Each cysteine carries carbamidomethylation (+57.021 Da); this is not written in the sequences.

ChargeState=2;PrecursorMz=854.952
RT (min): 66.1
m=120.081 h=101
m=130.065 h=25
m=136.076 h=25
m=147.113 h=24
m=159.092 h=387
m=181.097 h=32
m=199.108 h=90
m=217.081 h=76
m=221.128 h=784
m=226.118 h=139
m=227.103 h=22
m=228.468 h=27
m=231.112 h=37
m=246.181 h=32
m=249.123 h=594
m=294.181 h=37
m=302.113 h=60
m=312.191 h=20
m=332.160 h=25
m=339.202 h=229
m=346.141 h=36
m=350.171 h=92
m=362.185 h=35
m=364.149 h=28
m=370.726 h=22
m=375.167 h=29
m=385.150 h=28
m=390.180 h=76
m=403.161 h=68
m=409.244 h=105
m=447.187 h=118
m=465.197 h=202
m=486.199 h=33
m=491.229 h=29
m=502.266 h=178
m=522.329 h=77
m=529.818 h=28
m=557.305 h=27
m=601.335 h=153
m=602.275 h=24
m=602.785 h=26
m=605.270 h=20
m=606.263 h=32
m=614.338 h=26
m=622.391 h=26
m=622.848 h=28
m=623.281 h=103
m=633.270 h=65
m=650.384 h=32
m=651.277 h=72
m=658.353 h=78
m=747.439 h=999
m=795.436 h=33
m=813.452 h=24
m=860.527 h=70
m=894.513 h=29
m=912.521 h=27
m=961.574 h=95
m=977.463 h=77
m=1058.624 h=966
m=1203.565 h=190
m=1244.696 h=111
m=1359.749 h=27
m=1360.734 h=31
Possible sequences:
1. TFTDWPTIPQLYVK | 99%
Modified residues: none | Chemical formula: C83H121N17O22 | Share of listed intensity explained: 86% | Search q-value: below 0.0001 | Protein match: Glutaredoxin (CCNA_02591, A0A0H3CA63) | Protein's organism: Caulobacter vibrioides | Order not shown by the fragments: T1-F2
Labelled peaks: 120.08 is immonium F | 136.08 is immonium Y | 147.11 is y1 | 159.09 is immonium W | 181.10 is PT-H2O internal | 199.11 is PT internal | 217.08 is TD internal | 221.13 is a2 | 226.12 is PQ internal | 231.11 is b2-H2O | 246.18 is y2 | 249.12 is b2 | 294.18 is PTI-H2O internal | 302.11 is DW internal | 312.19 is PTI internal | 332.16 is b3-H2O | 339.20 is IPQ internal | 346.14 is FTD-H2O internal | 350.17 is b3 | 364.15 is FTD internal | 385.15 is TDW-H2O internal | 403.16 is TDW internal | 409.24 is y3 | 447.19 is b4-H2O | 465.20 is b4 | 502.27 is PQLY internal | 522.33 is y4 | 529.82 is y9^2+ | 601.34 is PQLYV internal | 614.34 is y10-NH3^2+ | 623.28 is a5 | 633.27 is b5-H2O | 650.38 is y5 | 651.28 is b5 | 747.44 is y6 | 860.53 is y7 | 961.57 is y8 | 1058.62 is y9 | 1244.70 is y10
Probably mixed in: AAADAAQATGFLSALPEGFDTPVGER (3+), giving 557.31 is y5 | 658.35 is y6 | 977.46 is y9 | 1203.57 is y11

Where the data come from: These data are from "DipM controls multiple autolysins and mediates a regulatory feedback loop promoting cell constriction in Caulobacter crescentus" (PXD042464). In terms of species, the sample is from Caulobacter vibrioides. Recorded for this sample: strain: NA1000 derivative; material: cells; extract: anti-FLAG co-immunoprecipitation after formaldehyde crosslinking. Enzyme used for proteolysis: trypsin. How were the spectra acquired? On Q Exactive Plus, using HCD.